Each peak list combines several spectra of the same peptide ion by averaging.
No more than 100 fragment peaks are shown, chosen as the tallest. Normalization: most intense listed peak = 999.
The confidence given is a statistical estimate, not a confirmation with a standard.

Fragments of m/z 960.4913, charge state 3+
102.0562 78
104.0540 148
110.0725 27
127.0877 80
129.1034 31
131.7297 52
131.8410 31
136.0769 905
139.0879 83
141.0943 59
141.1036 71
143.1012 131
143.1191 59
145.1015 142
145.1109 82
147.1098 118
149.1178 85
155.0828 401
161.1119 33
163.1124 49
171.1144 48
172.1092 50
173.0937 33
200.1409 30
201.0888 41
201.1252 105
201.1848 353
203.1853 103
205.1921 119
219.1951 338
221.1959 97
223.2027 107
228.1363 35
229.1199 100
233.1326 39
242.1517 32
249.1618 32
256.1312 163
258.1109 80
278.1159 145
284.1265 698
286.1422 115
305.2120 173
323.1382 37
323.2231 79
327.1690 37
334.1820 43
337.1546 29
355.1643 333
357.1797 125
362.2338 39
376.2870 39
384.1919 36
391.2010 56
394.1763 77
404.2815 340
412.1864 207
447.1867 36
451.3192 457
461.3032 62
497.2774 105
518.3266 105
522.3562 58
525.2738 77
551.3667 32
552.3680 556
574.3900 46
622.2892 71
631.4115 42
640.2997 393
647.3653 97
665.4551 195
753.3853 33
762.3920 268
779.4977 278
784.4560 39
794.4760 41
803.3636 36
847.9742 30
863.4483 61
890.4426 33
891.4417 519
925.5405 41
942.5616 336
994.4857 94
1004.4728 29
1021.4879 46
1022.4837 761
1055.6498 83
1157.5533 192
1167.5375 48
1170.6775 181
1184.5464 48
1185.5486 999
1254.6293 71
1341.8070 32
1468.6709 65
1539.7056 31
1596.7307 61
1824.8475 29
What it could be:
#1 (+304.21)-VNEDEMYPGEAGIDIYNLTK(+304.21)	99%
Mods: an iTRAQ 8-plex tag on the N-terminus and an iTRAQ 8-plex tag on K20; Monoisotopic mass: 2878.4520 Da; Intensity explained: 72%; Cleavages seen: 17 of 19; Source protein: DNA-directed RNA polymerase subunit beta (rpoB, P0A8V2); Location: 736-755; Organism: Escherichia coli; Residues the ladder does not order: P8-E10
Ions assigned: 451.3192: y(1) +K(+304.21), 552.3680: y(2) +T, 665.4551: y(3) +L, 779.4977: y(4) +N, 942.5616: y(5) +Y, 1055.6498: y(6) +I, 1170.6775: y(7) +D, 847.9742: y(13)²⁺, 404.2815: b(1) +(+304.21)-V, 518.3266: b(2) +N, 647.3653: b(3) +E, 762.3920: b(4) +D, 891.4417: b(5) +E, 1022.4837: b(6) +M, 1185.5486: b(7) +Y, 1468.6709: b(10) +PGE, 1539.7056: b(11) +A, 1596.7307: b(12) +G, 1824.8475: b(14) +ID, 925.5405: y(5)-NH3, 1004.4728: b(6)-H2O, 1167.5375: b(7)-H2O, 376.2870: a(1), 863.4483: a(5), 994.4857: a(6), 1157.5533: a(7), 127.0877: int(PG-CO), 143.1191: int(GI-CO), 155.0828: int(PG), 171.1144: int(GI), 173.0937: int(EA-CO), 200.1409: int(NL-CO), 201.0888: int(EA), 201.1252: int(ID-CO), 228.1363: int(NL), 229.1199: int(ID), 242.1517: int(AGI), 258.1109: int(GEA), 278.1159: int(YN), 284.1265: int(PGE), 286.1422: int(GID), 355.1643: int(PGEA), 357.1797: int(AGID), 391.2010: int(IYN), 412.1864: int(PGEAG), 447.1867: int(YPGE), 525.2738: int(PGEAGI), 102.0562: imm. E, 104.0540: imm. M, 136.0769: imm. Y, 305.2120: whole tag

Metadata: The sample originates from Escherichia coli. Precursors were fragmented using HCD.